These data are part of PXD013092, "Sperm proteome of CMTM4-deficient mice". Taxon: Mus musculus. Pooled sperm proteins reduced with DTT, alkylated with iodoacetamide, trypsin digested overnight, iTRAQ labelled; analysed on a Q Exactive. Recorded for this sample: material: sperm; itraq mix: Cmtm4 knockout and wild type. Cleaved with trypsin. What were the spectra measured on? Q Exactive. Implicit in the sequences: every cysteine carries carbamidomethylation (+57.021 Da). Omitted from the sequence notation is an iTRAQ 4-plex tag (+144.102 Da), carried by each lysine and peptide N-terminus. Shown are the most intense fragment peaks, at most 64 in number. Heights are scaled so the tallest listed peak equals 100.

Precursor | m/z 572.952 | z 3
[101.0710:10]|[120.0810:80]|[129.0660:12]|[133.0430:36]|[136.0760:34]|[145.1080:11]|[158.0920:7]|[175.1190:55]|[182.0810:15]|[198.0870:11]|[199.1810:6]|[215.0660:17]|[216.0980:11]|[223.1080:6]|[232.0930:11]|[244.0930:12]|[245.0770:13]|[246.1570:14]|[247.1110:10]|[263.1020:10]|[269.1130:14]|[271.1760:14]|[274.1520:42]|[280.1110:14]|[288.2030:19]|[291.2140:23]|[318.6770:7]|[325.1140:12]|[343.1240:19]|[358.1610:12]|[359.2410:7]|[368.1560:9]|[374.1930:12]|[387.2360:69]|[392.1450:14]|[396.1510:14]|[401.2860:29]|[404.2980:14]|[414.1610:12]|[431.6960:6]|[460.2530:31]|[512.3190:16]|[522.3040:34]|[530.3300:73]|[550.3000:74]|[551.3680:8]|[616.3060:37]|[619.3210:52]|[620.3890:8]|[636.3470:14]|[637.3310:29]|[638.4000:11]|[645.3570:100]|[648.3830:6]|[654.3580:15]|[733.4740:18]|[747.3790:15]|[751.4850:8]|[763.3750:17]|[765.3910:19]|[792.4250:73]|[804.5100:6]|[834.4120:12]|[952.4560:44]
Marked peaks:
  175.1190 y1
  288.2030 y2
  401.2860 y3
  530.3300 y4
  645.3570 y5
  792.4250 y6
  952.4560 y7
  274.1520 b1
  387.2360 b2
  550.3000 b3
  637.3310 b4
  765.3910 b5
  158.0920 y1-NH3
  271.1760 y2-NH3
  512.3190 y4-H2O
  619.3210 b4-H2O
  747.3790 b5-H2O
  246.1570 a1
  359.2410 a2
  522.3040 a3
  198.0870 internal SQ-H2O
  216.0980 internal SQ
  245.0770 internal DE
  263.1020 internal FD
  358.1610 internal DEL
  392.1450 internal FDE
  101.0710 Imm-Q
  120.0810 Imm-F
  133.0430 Imm-C(cam)
  136.0760 Imm-Y
  145.1080 whole tag
Suggested sequence: ELYSQCFDELIR (99%)
Mods: only the fixed ones; Formula: C73[13C]3H117N18[15N]O24S; Share of listed intensity explained: 70%; Backbone bonds with an ion: 11 of 11; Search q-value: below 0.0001; From protein: Axonemal dynein light intermediate polypeptide 1 (Dnali1, Q8BVN8); Protein positions: 126-137